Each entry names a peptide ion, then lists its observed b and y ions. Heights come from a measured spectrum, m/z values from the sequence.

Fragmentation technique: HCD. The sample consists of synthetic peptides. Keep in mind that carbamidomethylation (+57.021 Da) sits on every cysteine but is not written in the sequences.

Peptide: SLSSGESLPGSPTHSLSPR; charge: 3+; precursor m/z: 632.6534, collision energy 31
175.119 2 y1
201.123 27 b2
272.172 4 y2
288.155 6 b3
348.693 2 y6^2+
359.204 5 y3
447.743 9 y8^2+
472.288 2 y4
491.259 5 y9^2+
519.770 5 y10^2+
561.251 4 b6
568.296 100 y11^2+
624.838 9 y12^2+
668.354 6 y13^2+
696.379 5 y6
732.876 3 y14^2+
761.386 9 y15^2+
797.426 2 y7
804.902 3 y16^2+
848.418 11 y17^2+
894.479 17 y8
981.511 2 y9
1038.533 7 y10
1135.585 53 y11
1248.670 1 y12
1335.702 1 y13

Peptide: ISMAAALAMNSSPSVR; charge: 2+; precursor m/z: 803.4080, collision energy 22
458.272 71 y4
632.336 29 y6
658.359 43 b7
729.396 29 b8
746.379 43 y7
860.437 14 b9
877.420 71 y8
948.457 100 y9
1061.512 57 b11
1132.578 43 y11

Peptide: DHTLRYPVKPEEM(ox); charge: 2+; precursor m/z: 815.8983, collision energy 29
166.053 4 y1
253.093 16 b2
295.096 9 y2
354.141 5 b3
467.225 2 b4
491.759 2 b8^2+
521.191 100 y4
555.806 3 b9^2+
604.333 8 b10^2+
623.326 12 b5
649.286 12 y5
668.854 11 b11^2+
689.855 4 y11^2+
733.375 29 b12^2+
758.385 67 y12^2+
786.389 13 b6
845.407 8 y7
982.510 21 b8
1008.471 5 y8
1110.605 98 b9
1277.656 2 y10
1336.701 2 b11
1378.703 4 y11

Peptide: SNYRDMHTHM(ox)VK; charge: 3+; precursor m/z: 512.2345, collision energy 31
147.113 56 y1
202.082 17 b2
246.181 11 y2
261.127 6 b4^2+
316.165 8 y5^2+
384.695 6 y6^2+
393.217 8 y3
450.215 33 y7^2+
452.690 8 b7^2+
521.247 6 b4
530.276 17 y4
571.743 19 b9^2+
585.779 6 y9^2+
631.323 22 y5
636.274 100 b5
645.261 33 b10^2+
667.311 17 y10^2+
694.795 17 b11^2+
724.332 8 y11^2+
767.314 19 b6
904.373 8 b7
1005.421 6 b8

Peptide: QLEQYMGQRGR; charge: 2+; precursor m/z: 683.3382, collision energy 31
175.119 57 y1
232.140 36 y2
242.150 41 b2
371.193 25 b3
498.246 100 y8^2+
562.767 39 y9^2+
573.322 20 y5
850.376 59 b7
1191.557 32 b10

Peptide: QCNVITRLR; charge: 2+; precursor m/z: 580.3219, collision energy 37
175.119 100 y1
288.203 17 y2
289.096 21 b2
329.722 4 y5^2+
379.256 5 y6^2+
403.139 12 b3
436.277 12 y7^2+
444.304 4 y3
493.266 9 b8^2+
502.208 4 b4
516.293 27 y8^2+
545.352 12 y4
658.436 18 y5
757.504 7 y6
871.547 14 y7
872.441 10 b7
985.525 9 b8
1031.578 6 y8

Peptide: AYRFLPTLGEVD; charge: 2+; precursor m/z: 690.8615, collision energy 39
134.045 21 y1
233.113 74 y2
235.108 12 b2
374.711 16 b6^2+
391.209 61 b3
425.235 12 b7^2+
481.777 4 b8^2+
510.287 22 b9^2+
532.261 3 y5
538.277 46 b4
651.361 94 b5
730.362 4 y7
748.414 4 b6
849.462 79 b7
962.546 20 b8
1019.567 73 b9
1148.610 100 b10

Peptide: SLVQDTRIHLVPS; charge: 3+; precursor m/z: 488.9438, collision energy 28
106.050 1 y1
201.123 21 b2
203.103 100 y2
300.192 3 b3
302.171 3 y3
461.777 1 y8^2+
525.788 36 b9^2+
582.330 27 b10^2+
583.320 5 y10^2+
631.864 10 b11^2+
632.854 13 y11^2+
913.510 3 b8
1050.569 2 b9

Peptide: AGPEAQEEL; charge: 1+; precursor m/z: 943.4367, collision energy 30
132.102 6 y1
226.119 17 b3
261.145 6 y2
355.161 68 b4
390.187 9 y3
426.198 100 b5
518.246 17 y4
554.257 53 b6
589.283 9 y5
683.299 38 b7
812.342 27 b8
815.378 43 y7
872.400 8 y8